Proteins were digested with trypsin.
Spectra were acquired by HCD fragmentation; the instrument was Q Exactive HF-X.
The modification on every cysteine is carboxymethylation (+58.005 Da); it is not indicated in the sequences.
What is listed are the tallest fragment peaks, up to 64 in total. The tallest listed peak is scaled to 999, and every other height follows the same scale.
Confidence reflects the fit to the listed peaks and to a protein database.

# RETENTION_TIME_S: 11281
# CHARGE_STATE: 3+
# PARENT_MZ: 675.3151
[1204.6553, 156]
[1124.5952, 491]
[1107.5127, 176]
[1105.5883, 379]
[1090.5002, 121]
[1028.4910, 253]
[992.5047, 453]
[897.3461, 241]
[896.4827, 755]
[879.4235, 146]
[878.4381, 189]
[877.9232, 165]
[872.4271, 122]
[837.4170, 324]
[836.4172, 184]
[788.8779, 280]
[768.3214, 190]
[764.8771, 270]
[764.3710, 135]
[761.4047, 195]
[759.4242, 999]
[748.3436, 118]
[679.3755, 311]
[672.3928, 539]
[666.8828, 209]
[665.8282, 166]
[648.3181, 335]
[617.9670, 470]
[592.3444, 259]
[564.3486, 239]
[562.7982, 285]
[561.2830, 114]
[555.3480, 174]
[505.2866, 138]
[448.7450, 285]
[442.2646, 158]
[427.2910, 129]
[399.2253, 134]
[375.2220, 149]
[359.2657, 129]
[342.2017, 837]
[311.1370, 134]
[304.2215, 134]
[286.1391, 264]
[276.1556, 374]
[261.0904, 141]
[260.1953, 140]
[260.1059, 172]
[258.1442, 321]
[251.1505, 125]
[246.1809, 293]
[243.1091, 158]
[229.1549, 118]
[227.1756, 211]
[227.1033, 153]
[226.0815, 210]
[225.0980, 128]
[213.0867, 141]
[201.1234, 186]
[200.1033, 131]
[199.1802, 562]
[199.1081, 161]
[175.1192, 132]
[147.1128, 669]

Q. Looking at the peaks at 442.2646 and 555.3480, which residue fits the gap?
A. Gap of 113.0834 observed, consistent with residue mass 113.0841 for leucine or isoleucine (L/I).

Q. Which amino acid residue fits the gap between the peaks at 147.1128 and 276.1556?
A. For a gap of 129.0428, the match is glutamate (E), with residue mass 129.0426.

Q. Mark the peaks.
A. 147.1128: y1 +K, 276.1556: y2 +E, 375.2220: y3 +V, 768.3214: y6 +CTM, 442.2646: b4, 555.3480: b5 +I, 342.2017: b6++ +Q, 1028.4910: b9 +DDD, 258.1442: y2-H2O, 227.1033: b2-NH3

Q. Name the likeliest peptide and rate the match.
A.
1. KDVVIQDDDVECTMVEK 99%

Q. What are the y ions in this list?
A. y1, y2, y3 and y6.

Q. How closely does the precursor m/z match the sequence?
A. The deviation from the calculated m/z of 675.3115 is +5.4 ppm.